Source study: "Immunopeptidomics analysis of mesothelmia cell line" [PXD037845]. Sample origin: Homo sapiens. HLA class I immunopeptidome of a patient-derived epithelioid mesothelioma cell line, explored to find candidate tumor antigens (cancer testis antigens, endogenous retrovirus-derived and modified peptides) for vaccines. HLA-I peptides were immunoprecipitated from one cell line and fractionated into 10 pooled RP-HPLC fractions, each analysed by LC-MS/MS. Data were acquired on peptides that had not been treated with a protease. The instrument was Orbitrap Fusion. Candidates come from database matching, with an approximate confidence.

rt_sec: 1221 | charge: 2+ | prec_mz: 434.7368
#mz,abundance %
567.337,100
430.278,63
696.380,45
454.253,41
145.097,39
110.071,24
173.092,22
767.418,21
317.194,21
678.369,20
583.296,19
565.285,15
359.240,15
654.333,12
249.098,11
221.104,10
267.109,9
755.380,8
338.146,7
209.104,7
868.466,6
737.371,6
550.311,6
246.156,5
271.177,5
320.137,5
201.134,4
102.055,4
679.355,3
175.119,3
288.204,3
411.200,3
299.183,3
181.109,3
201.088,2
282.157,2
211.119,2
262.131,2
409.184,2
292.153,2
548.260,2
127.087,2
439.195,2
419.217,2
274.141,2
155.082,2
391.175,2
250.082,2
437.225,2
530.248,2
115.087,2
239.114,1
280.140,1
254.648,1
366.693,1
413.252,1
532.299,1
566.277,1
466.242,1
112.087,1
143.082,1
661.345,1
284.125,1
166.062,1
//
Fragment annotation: 288.204 y2 +RL; 359.240 y3 +A; 430.278 y4 +A; 567.337 y5 +H; 696.380 y6 +E; 767.418 y7 +A; 173.092 b2 +TA; 439.195 b4 +EH; 737.371 b7 +AAR; 271.177 y2-NH3; 413.252 y4-NH3; 550.311 y5-NH3; 678.369 y6-H2O; 679.355 y6-NH3; 155.082 b2-H2O; 284.125 b3-H2O; 145.097 a2; 274.141 a3; 411.200 a4; 868.466 prec; 115.087 int(AA-CO); 143.082 int(AA); 181.109 int(HA-CO); 201.088 int(AE); 209.104 int(HA); 239.114 int(EH-CO); 249.098 int(EH-H2O); 267.109 int(EH); 280.140 int(HAA); 299.183 int(AAR); 320.137 int(AEH-H2O); 338.146 int(AEH); 409.184 int(AEHA); 102.055 immonium E; 110.071 immonium H; 112.087 immonium R-NH3
Top hit: TAEHAARL [high, 99%]
Mods: none
Protein: Ras association domain-containing protein 7 (RASSF7, Q02833)
Organism: Homo sapiens
Precursor neutral mass: 867.459 Da
Residues the ladder does not order: none